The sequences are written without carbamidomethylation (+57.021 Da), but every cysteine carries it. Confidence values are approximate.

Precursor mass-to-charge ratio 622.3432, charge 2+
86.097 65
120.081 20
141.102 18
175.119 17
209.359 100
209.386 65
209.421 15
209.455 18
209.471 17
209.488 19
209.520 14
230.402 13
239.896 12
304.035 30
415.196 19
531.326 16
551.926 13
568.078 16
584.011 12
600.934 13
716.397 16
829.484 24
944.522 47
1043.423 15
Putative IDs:
1. LWDLNAGVTVR (99%)
Formula: C56H90N16O16; Calculated monoisotopic mass: 1242.6721 Da; Matched intensity: 33%; Bond coverage: 5 of 10; Organism: Toxoplasma gondii; Residues the ladder does not order: L1-W2, N5-A6, G7-V10
Peak labels: 86.097 -> immonium L/I, 175.119 -> y1, 415.196 -> b3, 531.326 -> y5, 716.397 -> y7, 829.484 -> y8, 944.522 -> y9

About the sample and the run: The sample comes from Toxoplasma gondii. Proteins were cut into peptides with trypsin. Instrument = Q Exactive HF.